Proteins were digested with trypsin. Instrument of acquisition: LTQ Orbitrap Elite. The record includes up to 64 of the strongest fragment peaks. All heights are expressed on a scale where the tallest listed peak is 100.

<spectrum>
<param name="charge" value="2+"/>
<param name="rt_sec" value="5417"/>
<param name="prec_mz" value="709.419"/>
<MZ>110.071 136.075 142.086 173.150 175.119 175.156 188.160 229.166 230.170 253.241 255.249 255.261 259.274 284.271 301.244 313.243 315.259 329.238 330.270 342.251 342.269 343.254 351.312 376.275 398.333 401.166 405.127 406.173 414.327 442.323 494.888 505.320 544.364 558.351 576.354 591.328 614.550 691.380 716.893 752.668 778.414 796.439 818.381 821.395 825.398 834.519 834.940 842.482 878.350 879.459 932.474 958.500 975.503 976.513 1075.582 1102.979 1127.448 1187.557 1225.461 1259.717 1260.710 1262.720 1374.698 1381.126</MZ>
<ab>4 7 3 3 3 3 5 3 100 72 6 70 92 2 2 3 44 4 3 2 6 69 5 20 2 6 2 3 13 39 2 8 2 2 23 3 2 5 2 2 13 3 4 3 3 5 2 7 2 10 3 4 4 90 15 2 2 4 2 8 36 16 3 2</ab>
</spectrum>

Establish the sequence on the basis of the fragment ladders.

Neutral precursor mass: 1416.823 Da, from m/z 709.419 at charge 2+.

y fragments, read from the C-terminus, starting with one water and one proton (19.018):
y1 376.275: +357.257 = K(+229.16)
y2 505.320: +129.045 = E
y3 576.354: +71.034 = A
y4 691.380: +115.026 = D
y5 778.414: +87.034 = S
y6 879.459: +101.045 = T
y7 976.513: +97.054 = P
y8 1075.582: +99.069 = V
Delta (MH+ - last y): 342.25 = L/I with the terminal +229.16

b ladder as read from the N-terminus, with a proton (1.007) as the base:
b1 343.254: +342.247 = L/I with the terminal +229.16
b2 442.323: +99.069 = V
b? 842.482: +400.159 = a gap of unknown composition
Taking water and the last b ion from MH+ leaves 557.34 = a gap of unknown composition

matched_peptide = [+229.1629]-IVPTSDAEK[+229.1629]; calculated_mass = 1416.823 Da. The ladders do not distinguish L from I.

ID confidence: very strong, 99%
Peak labels:
- cleaved tag, 230.17
- a1+, 315.26
- b1+, 343.25
- y1+, 376.28
- int PTSD, 401.17
- a2+, 414.33
- b2+, 442.32
- y2+, 505.32
- y3+, 576.35
- y4+, 691.38
- y5+, 778.41
- b6+, 842.48
- y6+, 879.46
- y7-H2O+, 958.50
- y7+, 976.51
- y8+, 1075.58